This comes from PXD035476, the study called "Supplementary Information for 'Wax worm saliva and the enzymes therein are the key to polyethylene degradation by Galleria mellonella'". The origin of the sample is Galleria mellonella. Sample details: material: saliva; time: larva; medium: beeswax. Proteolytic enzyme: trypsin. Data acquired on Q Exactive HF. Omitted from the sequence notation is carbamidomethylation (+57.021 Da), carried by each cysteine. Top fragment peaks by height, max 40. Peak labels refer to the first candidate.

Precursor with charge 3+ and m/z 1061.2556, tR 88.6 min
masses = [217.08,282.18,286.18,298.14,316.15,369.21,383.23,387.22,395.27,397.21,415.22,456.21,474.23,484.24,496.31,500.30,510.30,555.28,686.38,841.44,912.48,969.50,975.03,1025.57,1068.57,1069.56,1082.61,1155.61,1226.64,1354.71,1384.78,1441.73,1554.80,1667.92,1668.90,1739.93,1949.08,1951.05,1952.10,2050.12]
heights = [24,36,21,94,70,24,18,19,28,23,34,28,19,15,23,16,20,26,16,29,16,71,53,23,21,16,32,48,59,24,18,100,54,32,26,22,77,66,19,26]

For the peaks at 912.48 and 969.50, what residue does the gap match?
The observed gap, 57.02, agrees with the residue mass of glycine (G), 57.02.

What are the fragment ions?
- 841.44: y7
- 912.48: y8
- 969.50: y9
- 1068.57: y10
- 1155.61: y11
- 1226.64: y12
- 1354.71: y13
- 1441.73: y14
- 1554.80: y15
- 1667.92: y16
- 1949.08: y19
- 975.03: y19^2+
- 2050.12: y20
- 1025.57: y20^2+
- 217.08: b2
- 316.15: b3
- 415.22: b4
- 686.38: b7
- 298.14: b3-H2O
- 397.21: b4-H2O
- 510.30: b5-H2O
- 387.22: a4
- 282.18: internal PLA
- 286.18: internal SVV
- 383.23: internal TPLA
- 395.27: internal PLAL

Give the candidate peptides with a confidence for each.
ESVVLSAFSVLTPLALLSQASVGASHDELLK
Confidence in the match: 0.99

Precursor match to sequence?
m/z calculated: 1061.2500. Resulting error: +5.3 ppm.

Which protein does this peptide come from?
Alaserpin isoform X2 (LOC113511617, A0A6J1WJX6), residues 49 to 79; number of other genes with the same peptide: 1.